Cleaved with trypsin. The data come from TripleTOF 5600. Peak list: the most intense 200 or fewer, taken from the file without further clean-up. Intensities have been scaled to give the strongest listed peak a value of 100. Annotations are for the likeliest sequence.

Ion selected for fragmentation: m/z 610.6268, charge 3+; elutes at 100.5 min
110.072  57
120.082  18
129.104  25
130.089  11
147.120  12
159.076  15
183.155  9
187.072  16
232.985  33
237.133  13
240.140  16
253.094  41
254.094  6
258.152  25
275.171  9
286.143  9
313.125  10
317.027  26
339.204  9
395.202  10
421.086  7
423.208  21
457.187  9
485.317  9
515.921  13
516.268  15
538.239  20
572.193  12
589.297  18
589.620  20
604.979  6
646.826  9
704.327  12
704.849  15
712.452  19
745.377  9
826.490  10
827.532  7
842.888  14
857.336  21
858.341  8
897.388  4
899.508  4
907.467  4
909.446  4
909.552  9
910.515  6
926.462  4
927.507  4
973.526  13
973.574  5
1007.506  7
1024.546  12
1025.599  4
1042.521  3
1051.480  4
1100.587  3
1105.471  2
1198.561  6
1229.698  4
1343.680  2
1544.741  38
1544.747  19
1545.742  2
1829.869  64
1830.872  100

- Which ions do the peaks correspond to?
  m/z 110.072: imm. H
m/z 120.082: imm. F
m/z 130.089: y1-NH3
m/z 159.076: a2
m/z 187.072: b2
m/z 275.171: y2
m/z 286.143: b3
m/z 339.204: internal PLQ
m/z 457.187: internal HDGF
m/z 485.317: y4
m/z 589.297: p-CH4SO+++
m/z 646.826: y11++
m/z 704.327: y12++
m/z 712.452: y6
m/z 826.490: y7
m/z 857.336: b8
m/z 858.341: b8 M+1
m/z 973.526: y8
m/z 1343.680: y12-CH4SO
m/z 1544.741: y13
m/z 1545.742: y13 M+1
m/z 1829.869: p
m/z 1830.872: p M+1

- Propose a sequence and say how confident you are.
  1. DAVHDGFDM(+15.99)NARPLQK (99%)

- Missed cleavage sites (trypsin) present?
  No missed sites.

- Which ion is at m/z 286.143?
  Peak at m/z 286.143, assigned b3: the first 3 residues (DAV), charge 1+.

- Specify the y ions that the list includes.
  y2, y4, y6, y7, y8, y11, y12 and y13.

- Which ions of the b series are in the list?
  b2, b3 and b8.